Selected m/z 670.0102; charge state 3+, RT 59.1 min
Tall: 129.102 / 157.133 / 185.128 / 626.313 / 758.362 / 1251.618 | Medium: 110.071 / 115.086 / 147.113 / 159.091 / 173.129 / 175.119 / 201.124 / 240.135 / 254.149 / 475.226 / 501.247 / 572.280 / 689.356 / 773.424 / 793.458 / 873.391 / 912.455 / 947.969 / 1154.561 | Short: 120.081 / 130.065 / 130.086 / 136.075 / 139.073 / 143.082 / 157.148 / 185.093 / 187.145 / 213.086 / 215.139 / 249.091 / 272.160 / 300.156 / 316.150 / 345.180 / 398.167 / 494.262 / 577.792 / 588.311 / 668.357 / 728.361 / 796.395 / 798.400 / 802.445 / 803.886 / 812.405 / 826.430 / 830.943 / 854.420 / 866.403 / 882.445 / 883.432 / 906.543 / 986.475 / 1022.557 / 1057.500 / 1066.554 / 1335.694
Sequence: LASLS[+27.9949]EKPPAIDWAYYR
Certainty: 70%
Close rivals: LAS[+27.9949]LSEKPPAIDWAYYR [15%]
Protein's organism: Mus musculus
Neutral mass: 2007.009 Da
Fragment annotation (first sequence): 175.12 -> y1, 501.25 -> y3, 572.28 -> y4, 758.36 -> y5, 873.39 -> y6, 986.48 -> y7, 1057.50 -> y8, 1154.56 -> y9, 577.79 -> y9 2+, 1251.62 -> y10, 626.31 -> y10 2+, 812.41 -> y13 2+, 912.46 -> y15 2+, 947.97 -> y16 2+, 185.13 -> b2, 272.16 -> b3, 1022.56 -> b10, 803.89 -> y13-NH3 2+, 254.15 -> b3-H2O, 157.13 -> a2, 173.13 -> internal-SL-CO, 201.12 -> internal-SL, 300.16 -> internal-AID, 316.15 -> internal-SLS[+27.9949], 494.26 -> internal-PPAID, 136.08 -> immonium Y, 159.09 -> immonium W

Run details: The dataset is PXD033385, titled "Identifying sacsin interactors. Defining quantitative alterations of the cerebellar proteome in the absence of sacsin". The study covers Homo sapiens and Mus musculus. Sample conditions: strain: C57BL/6; material: cerebellum; genotype: wild type; extract: whole tissue lysate (8 M urea); method: Orbitrap Exploris 480. Enzymatic digestion was performed using trypsin. Fragmentation was carried out by HCD.